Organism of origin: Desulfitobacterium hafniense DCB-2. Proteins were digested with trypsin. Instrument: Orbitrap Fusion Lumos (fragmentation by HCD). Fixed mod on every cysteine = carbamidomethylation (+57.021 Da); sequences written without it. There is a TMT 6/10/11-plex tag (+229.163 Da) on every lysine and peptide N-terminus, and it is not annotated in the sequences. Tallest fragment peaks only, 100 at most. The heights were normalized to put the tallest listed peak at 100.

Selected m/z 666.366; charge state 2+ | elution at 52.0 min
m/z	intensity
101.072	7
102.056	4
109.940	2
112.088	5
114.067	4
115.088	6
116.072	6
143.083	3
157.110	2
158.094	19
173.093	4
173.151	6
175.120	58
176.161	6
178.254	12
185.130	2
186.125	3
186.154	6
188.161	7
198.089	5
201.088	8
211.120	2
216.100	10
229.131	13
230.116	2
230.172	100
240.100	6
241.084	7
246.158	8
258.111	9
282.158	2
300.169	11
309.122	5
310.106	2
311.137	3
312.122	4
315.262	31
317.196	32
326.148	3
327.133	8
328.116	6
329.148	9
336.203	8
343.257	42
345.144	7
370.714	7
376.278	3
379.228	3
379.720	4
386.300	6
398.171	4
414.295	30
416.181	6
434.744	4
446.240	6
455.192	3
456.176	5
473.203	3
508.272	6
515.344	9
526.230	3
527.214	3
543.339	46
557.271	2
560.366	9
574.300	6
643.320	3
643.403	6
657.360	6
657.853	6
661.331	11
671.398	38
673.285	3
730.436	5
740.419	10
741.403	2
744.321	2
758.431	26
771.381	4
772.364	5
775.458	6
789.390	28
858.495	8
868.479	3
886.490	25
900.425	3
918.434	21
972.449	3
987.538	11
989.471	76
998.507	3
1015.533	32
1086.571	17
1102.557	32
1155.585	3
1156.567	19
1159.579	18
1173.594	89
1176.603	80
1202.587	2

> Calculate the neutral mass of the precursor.
1330.717 Da, which is the difference m/z − 1.00728 multiplied by 2.

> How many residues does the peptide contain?
Length: 10 residues.

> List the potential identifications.
1. LAEQSQEAAR, 0.99

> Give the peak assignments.
| m/z | ion |
|---|---|
| 230.172 | whole tag |
| 989.471 | y9 |
| 175.120 | y1 |
| 543.339 | b3 |
| 343.257 | b1 |
| 671.398 | b4 |
| 317.196 | y3 |
| 1015.533 | b7 |
| 315.262 | a1 |
| 414.295 | b2 |
| 789.390 | y7 |
| 758.431 | b5 |
| 886.490 | b6 |
| 918.434 | y8 |
| 158.094 | y1-NH3 |
| 1086.571 | b8 |
| 229.131 | y2-NH3 |
| 987.538 | a7 |
| 300.169 | y3-NH3 |
| 661.331 | y6 |
| 216.100 | internal QS |
| 740.419 | b5-H2O |
| 258.111 | internal EQ |
| 329.148 | internal AEQ |
| 515.344 | a3 |
| 858.495 | a6 |
| 201.088 | internal AE |
| 246.158 | y2 |
| 327.133 | internal EQS-H2O |
| 101.072 | Q immonium |
| 345.144 | internal EQS |
| 643.403 | a4 |
| 386.300 | a2 |
| 574.300 | y5 |
| 657.853 | precursor-NH3++ |
| 416.181 | internal AEQS |
| 115.088 | internal AA-CO |
| 446.240 | y4 |
| 657.360 | precursor-H2O++ |
| 240.100 | internal EQ-H2O |
| 772.364 | y7-NH3 |
| 730.436 | a5 |
| 198.089 | internal QS-H2O |
| 112.088 | R-NH3 immonium |
| 771.381 | y7-H2O |
| 173.093 | internal AE-CO |
| 102.056 | E immonium |
| 998.507 | b7-NH3 |
| 868.479 | b6-H2O |
| 311.137 | internal AEQ-H2O |
| 972.449 | y9-NH3 |
| 900.425 | y8-H2O |
| 143.083 | internal AA |
| 473.203 | internal EQSQ |
| 643.320 | y6-H2O |
| 557.271 | y5-NH3 |
| 741.403 | b5-NH3 |
| 157.110 | y1-H2O |
| 230.116 | internal EQ-CO |